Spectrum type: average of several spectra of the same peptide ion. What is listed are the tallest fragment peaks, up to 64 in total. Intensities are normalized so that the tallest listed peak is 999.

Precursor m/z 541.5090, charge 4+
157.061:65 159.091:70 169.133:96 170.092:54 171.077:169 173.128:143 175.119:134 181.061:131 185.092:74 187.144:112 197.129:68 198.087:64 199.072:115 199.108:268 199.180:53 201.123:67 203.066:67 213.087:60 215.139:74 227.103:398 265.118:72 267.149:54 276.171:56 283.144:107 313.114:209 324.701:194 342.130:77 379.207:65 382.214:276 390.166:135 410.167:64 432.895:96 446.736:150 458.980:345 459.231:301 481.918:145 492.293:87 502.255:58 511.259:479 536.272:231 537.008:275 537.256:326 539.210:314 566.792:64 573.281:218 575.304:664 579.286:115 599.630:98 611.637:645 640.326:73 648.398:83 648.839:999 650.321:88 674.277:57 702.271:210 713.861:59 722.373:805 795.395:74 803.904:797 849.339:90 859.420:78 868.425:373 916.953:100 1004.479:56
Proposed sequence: QSDPEYFFKEEDRLFGR
Chance of being right: 99%
Alternatives: n/a
PTMs: none | Elemental formula: C98H139N25O31 | Calculated monoisotopic mass: 2162.0069 Da | Source protein: Tyrosine--tRNA ligase (tyrS, P0AGJ9) | Residues the ladder does not order: Q1-D3, F15-G16
Assigned peaks:
m/z 175.119: y1+
m/z 185.092: int(DP-CO)
m/z 198.087: b2-H2O+
m/z 199.072: b2-NH3+
m/z 199.108: int(PE-CO)
m/z 203.066: int(SD)
m/z 213.087: int(DP)
m/z 227.103: int(PE)
m/z 276.171: int(FK)
m/z 313.114: b3-H2O+
m/z 324.701: y5++
m/z 342.130: int(DPE)
m/z 379.207: y3+
m/z 382.214: y6++
m/z 390.166: int(PEY)
m/z 410.167: b4-H2O+
m/z 432.895: y10+++
m/z 446.736: y7++
m/z 458.980: y14++++
m/z 459.231: y14++++ iso1
m/z 481.918: y11+++
m/z 492.293: y4+
m/z 502.255: y8-H2O++
m/z 511.259: y8++
m/z 536.272: y12+++
m/z 537.008: parent-H2O++++
m/z 537.256: parent-NH3++++
m/z 539.210: b5-H2O+
m/z 566.792: y9-NH3++
m/z 575.304: y9++
m/z 579.286: y13+++
m/z 611.637: y14+++
m/z 640.326: y10-NH3++
m/z 648.398: y5+
m/z 648.839: y10++
m/z 702.271: b6-H2O+
m/z 713.861: y11-NH3++
m/z 722.373: y11++
m/z 795.395: y12-NH3++
m/z 803.904: y12++
m/z 849.339: b7-H2O+
m/z 859.420: y13-H2O++
m/z 868.425: y13++
m/z 916.953: y14++
m/z 1004.479: y8-NH3+

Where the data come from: This one is from Escherichia coli. The data were collected using HCD fragmentation.